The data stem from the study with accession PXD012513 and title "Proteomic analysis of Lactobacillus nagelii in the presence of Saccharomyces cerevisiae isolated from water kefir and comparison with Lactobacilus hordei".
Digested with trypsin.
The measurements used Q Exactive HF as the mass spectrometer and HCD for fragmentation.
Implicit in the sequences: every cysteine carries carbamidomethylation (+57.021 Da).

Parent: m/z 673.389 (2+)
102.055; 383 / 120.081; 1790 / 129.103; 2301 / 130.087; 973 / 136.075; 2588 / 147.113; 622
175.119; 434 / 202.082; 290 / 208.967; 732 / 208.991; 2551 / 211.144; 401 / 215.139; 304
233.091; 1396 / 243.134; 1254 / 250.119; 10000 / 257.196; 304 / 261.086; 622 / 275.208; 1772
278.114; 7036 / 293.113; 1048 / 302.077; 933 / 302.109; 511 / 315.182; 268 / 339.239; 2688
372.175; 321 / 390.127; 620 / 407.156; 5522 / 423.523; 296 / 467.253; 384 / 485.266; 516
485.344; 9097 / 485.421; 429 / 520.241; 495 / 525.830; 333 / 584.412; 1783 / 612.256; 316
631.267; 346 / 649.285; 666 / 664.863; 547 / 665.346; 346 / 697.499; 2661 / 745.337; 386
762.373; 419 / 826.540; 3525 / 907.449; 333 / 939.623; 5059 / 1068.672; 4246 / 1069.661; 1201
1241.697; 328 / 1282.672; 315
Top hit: NYELELVPIKK
Estimated probability: 99%
Modified residues: none | Monoisotopic mass: 1344.7653 Da | Matched intensity: 83% | Bond coverage: 8 of 10 | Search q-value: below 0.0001 | Measured neutral mass: 1344.763 Da
Peak annotations:
immonium E: 102.055
y1-H2O+: 129.103
y1-NH3+: 130.087
immonium Y: 136.075
y1+: 147.113
internal PI: 211.144
internal EL-CO: 215.139
internal EL: 243.134
a2+: 250.119
y2-H2O+: 257.196
b2-NH3+: 261.086
y2+: 275.208
b2+: 278.114
internal YE: 293.113
internal PIK: 339.239
internal ELE: 372.175
b3-NH3+: 390.127
b3+: 407.156
y4+: 485.344
b4+: 520.241
y9-H2O++: 525.830
y5+: 584.412
b5-H2O+: 631.267
b5+: 649.285
y6+: 697.499
b6-NH3+: 745.337
b6+: 762.373
y7+: 826.540
y8+: 939.623
y9+: 1068.672